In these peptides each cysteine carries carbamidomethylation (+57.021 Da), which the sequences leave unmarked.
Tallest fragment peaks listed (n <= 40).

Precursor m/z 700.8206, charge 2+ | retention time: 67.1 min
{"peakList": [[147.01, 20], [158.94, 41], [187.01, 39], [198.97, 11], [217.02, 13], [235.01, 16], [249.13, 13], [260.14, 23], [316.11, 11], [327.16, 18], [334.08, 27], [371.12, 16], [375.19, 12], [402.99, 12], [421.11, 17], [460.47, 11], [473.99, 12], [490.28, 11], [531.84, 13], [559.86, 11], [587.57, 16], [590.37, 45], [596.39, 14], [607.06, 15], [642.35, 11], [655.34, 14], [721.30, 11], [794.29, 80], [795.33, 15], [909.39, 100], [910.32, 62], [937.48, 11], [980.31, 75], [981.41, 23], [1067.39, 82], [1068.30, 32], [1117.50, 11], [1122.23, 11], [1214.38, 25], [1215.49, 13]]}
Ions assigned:
147.01: y1
260.14: y2
375.19: y3
590.37: y5
794.29: y7
909.39: y8
980.31: y9
1067.39: y10
1214.38: y11
187.01: b2
334.08: b3
421.11: b4
607.06: b6
316.11: b3-18
402.99: b4-18
473.99: b5-18
158.94: a2
795.33: y7+i
910.32: y8+i
981.41: y9+i
1068.30: y10+i
1215.49: y11+i
Peptide call: GEFSAN[Deamidated]GFTNDLK
Confidence in the match: strong
Next best: none in contention
Theoretical neutral mass: 1399.6256 Da
Precursor mass error: +0.8 ppm
Bonds covered: 9 of 12
Taxon: Filifactor alocis
Neutral mass: 1399.627 Da
Order not fixed by the main ion series: G1-E2, G7-F8, T9-N10

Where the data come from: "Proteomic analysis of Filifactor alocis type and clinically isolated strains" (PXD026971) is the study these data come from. The sample comes from Filifactor alocis. Sample details: material: cells; medium: fastidious anaerobe agar; time: 3 days; extract: tryptic digest (PreOmics iST). Peptides were generated by digestion with trypsin. Which instrument and fragmentation? Orbitrap Fusion and HCD. MS2 resolution: low (0.5 m/z tolerance).